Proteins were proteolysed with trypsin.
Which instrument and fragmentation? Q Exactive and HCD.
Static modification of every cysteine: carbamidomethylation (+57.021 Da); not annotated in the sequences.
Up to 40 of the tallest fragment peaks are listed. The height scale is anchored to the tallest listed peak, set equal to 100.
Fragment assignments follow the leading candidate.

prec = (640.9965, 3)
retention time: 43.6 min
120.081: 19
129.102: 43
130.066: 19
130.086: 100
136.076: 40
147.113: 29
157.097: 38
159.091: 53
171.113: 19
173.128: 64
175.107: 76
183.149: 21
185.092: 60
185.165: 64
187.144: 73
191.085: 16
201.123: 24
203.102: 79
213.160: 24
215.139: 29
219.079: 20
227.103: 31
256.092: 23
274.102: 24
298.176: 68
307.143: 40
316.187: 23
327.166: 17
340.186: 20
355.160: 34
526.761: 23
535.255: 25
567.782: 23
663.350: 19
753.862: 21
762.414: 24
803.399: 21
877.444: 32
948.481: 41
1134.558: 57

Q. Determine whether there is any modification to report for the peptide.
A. No reportable modification.

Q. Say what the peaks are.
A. 147.113 = y1, 307.143 = y2, 535.255 = y4, 663.350 = y5, 762.414 = y6, 877.444 = y7, 948.481 = y8, 1134.558 = y9, 567.782 = y9(2+), 753.862 = y13(2+), 803.399 = y14(2+), 203.102 = b2, 316.187 = b3, 129.102 = y1-H2O, 130.086 = y1-NH3, 185.092 = b2-H2O, 298.176 = b3-H2O, 175.107 = a2, 171.113 = int. VA, 185.165 = int. IV-CO, 187.144 = int. TI-CO, 213.160 = int. IV, 215.139 = int. TI, 256.092 = int. ADS-H2O, 274.102 = int. ADS, 159.091 = immonium W

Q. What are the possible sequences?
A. TTIVADSVWADVKDICK (99%)

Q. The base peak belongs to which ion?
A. m/z 130.086 corresponds to y1-NH3, i.e. the last residue (K), charge 1+ after loss of ammonia.

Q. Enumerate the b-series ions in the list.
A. b2 and b3.

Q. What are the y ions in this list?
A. y1, y2, y4, y5, y6, y7, y8, y9, y13 and y14.

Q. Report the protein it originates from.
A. Complement C4 (LOC106612870, A0A1S3T028), residues 545 to 561; number of other genes with the same peptide: 1.